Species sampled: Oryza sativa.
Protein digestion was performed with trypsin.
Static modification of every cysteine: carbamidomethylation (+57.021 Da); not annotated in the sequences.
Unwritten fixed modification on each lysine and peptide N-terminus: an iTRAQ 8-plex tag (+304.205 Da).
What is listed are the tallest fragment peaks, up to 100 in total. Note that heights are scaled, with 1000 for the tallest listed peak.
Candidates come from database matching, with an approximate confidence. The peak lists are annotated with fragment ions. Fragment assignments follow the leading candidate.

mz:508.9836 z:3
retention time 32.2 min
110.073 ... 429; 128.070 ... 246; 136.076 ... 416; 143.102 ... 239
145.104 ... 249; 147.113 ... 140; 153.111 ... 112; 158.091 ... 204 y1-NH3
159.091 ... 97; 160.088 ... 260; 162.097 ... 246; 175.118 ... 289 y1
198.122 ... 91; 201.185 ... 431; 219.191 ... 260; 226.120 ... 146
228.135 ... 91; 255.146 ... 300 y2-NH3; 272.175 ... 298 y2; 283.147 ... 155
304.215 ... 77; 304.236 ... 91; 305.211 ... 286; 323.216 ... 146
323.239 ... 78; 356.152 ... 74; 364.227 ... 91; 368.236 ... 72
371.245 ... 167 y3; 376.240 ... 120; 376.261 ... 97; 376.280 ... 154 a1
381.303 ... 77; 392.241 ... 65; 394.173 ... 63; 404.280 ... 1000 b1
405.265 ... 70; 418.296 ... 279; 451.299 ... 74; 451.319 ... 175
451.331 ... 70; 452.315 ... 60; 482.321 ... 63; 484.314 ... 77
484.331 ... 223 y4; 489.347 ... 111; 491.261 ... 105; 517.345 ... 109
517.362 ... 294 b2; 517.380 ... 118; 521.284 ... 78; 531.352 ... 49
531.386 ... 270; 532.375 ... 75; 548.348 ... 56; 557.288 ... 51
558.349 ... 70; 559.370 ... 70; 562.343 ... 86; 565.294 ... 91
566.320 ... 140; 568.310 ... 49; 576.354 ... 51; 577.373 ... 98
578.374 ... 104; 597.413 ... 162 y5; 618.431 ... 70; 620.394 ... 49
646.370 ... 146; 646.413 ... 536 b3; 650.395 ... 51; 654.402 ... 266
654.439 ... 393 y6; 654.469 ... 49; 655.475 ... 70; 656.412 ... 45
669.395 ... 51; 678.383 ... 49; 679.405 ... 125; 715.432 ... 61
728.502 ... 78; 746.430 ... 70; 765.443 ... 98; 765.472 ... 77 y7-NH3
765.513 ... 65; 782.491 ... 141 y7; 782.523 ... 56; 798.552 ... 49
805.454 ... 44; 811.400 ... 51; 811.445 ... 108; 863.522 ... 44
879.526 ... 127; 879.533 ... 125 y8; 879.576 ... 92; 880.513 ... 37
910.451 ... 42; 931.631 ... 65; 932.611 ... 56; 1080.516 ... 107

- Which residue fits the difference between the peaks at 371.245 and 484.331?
  Gap of 113.086 observed, consistent with residue mass 113.084 for leucine or isoleucine (L/I).

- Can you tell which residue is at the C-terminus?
  Arginine, i.e. R.

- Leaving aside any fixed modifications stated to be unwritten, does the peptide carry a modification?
  None to report.

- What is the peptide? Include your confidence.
  VIEPQGLLVPR
Posterior probability: 99%

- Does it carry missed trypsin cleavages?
  The peptide contains none.